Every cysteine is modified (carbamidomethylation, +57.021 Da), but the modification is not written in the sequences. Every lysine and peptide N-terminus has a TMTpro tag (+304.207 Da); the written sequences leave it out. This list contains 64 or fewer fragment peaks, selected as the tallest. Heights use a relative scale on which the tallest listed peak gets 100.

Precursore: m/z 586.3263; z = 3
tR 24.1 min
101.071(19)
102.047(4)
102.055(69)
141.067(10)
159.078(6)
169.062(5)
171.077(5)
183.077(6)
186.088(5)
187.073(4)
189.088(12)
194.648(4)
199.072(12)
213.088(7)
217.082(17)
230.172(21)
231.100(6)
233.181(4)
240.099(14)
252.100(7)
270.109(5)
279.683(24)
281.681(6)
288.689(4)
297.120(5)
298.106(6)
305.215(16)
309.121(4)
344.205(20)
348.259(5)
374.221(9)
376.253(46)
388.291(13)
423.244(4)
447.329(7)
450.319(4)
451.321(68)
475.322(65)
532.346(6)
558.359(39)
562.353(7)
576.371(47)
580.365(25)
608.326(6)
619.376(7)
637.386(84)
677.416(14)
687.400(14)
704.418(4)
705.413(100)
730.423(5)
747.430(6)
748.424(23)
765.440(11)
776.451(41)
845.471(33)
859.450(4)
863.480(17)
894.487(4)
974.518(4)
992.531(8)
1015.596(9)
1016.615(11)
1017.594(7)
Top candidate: AVTEASEQGEK
Estimated confidence: high, 99%
Also possible: n/a
Chemical formula: C62[13C]14H127N15[15N]4O27
Share of listed intensity explained: 81%
Bond coverage: 10 of 10
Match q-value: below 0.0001
Precursor neutral mass: 1755.957 Da
Ion assignments:
101.071(19) <imm(Q)>
102.047(4) <?>
102.055(69) <imm(E)>
141.067(10) <int(AS-H2O)>
159.078(6) <int(AS)>
169.062(5) <int(GE-H2O)>
171.077(5) <?>
183.077(6) <?>
186.088(5) <int(QG)>
187.073(4) <int(GE)>
189.088(12) <int(SE-CO)>
194.648(4) <?>
199.072(12) <int(SE-H2O)>
213.088(7) <int(TE-H2O)>
217.082(17) <int(SE)>
230.172(21) <?>
231.100(6) <int(TE)>
233.181(4) <?>
240.099(14) <?>
252.100(7) <?>
270.109(5) <?>
279.683(24) <?>
281.681(6) <y2-H2O++>
288.689(4) <?>
297.120(5) <?>
298.106(6) <?>
305.215(16) <cleaved tag>
309.121(4) <?>
344.205(20) <?>
348.259(5) <a1>
374.221(9) <y4-H2O++>
376.253(46) <b1>
388.291(13) <?>
423.244(4) <?>
447.329(7) <a2>
450.319(4) <?>
451.321(68) <y1>
475.322(65) <b2>
532.346(6) <?>
558.359(39) <b3-H2O>
562.353(7) <y2-H2O>
576.371(47) <b3>
580.365(25) <y2>
608.326(6) <?>
619.376(7) <y3-H2O>
637.386(84) <y3>
677.416(14) <a4>
687.400(14) <b4-H2O>
704.418(4) <?>
705.413(100) <b4>
730.423(5) <?>
747.430(6) <y4-H2O>
748.424(23) <y4-NH3>
765.440(11) <y4>
776.451(41) <b5>
845.471(33) <b6-H2O>
859.450(4) <?>
863.480(17) <b6>
894.487(4) <y5>
974.518(4) <b7-H2O>
992.531(8) <b7>
1015.596(9) <?>
1016.615(11) <?>
1017.594(7) <?>

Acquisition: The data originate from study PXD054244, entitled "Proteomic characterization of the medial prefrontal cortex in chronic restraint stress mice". Sample organism: Mus musculus. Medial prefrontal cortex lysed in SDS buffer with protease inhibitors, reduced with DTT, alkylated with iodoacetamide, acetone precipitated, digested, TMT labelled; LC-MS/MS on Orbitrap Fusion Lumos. The sample: material: medial prefrontal cortex. Proteins were digested with trypsin. Instrument: Orbitrap Fusion Lumos.